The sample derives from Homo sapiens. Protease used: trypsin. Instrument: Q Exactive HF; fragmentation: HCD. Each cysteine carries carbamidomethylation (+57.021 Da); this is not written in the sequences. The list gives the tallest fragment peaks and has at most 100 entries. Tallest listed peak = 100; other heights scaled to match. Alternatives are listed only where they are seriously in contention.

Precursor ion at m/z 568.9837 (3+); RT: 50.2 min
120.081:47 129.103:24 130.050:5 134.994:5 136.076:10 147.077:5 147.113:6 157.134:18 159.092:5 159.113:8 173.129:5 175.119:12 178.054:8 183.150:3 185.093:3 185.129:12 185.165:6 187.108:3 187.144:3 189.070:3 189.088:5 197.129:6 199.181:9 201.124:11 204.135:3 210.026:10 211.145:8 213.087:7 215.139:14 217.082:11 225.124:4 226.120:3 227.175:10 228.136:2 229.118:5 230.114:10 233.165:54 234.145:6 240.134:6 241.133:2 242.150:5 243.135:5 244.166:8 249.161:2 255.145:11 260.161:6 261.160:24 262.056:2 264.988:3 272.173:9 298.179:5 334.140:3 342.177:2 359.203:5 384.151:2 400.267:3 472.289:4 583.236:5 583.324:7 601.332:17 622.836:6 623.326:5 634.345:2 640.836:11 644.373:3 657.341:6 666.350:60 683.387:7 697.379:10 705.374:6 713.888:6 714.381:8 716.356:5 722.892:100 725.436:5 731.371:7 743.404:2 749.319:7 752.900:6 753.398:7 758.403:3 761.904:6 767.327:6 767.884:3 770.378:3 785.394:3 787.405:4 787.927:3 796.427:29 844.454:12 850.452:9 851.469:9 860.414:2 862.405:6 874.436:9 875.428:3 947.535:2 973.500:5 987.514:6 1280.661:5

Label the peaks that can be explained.
| m/z | ion |
|---|---|
| 175.119 | y1 +R |
| 272.173 | y2 +P |
| 359.203 | y3 +S |
| 472.289 | y4 +I |
| 601.332 | y5 +E |
| 716.356 | y6 +D |
| 874.436 | y8 +GT |
| 987.514 | y9 +L |
| 622.836 | y11^2 +TR |
| 666.350 | y12^2 +S |
| 722.892 | y13^2 +I |
| 796.427 | y14^2 +F |
| 261.160 | b2 +LF |
| 255.145 | y2-NH3 |
| 342.177 | y3-NH3 |
| 228.136 | y4-NH3^2 |
| 583.324 | y5-H2O |
| 657.341 | y12-H2O^2 |
| 713.888 | y13-H2O^2 |
| 714.381 | y13-NH3^2 |
| 233.165 | a2 |
| 173.129 | IS-CO internal |
| 185.093 | SP internal |
| 189.088 | ST internal |
| 201.124 | IS internal |
| 215.139 | EI-CO internal |
| 217.082 | TD internal |
| 225.124 | EI-H2O internal |
| 243.135 | EI internal |
| 298.179 | ISP internal |
| 120.081 | imm F |

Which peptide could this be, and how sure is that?
LFISTRLGTDEISPR
Certainty: 99%